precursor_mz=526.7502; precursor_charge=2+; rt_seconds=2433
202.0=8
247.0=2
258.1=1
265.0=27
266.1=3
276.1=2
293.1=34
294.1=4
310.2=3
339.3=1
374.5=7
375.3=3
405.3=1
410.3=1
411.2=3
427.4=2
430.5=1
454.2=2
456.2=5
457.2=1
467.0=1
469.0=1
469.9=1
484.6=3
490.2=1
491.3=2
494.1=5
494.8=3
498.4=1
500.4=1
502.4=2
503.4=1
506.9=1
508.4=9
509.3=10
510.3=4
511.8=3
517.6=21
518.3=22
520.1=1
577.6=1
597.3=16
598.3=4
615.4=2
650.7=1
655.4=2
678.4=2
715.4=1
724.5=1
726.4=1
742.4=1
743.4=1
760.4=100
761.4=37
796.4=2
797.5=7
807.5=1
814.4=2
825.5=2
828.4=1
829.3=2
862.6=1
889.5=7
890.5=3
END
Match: YEYSSIYK
Certainty: almost certain, 99%
Chemical formula: C50H69N9O16; Monoisotopic mass: 1051.4862 Da; Error: -0.4 ppm; Cleavages seen: 4 of 7; Stretches of unproven order: S4-I6, Y7-K8
Peaks accounted for: 265.0 (a2) | 276.1 (b2-NH3) | 293.1 (b2) | 310.2 (y2) | 456.2 (b3) | 457.2 (b3+i) | 517.6 (parent-H2O^2) | 597.3 (y5) | 598.3 (y5+i) | 760.4 (y6) | 761.4 (y6+i) | 889.5 (y7) | 890.5 (y7+i)

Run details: The analysed material came from Clostridioides difficile 050-P50-2011. Proteolysis was carried out with trypsin. Spectra from LTQ Orbitrap Elite, fragmentation method CID. Fragment tolerance: 0.5 m/z.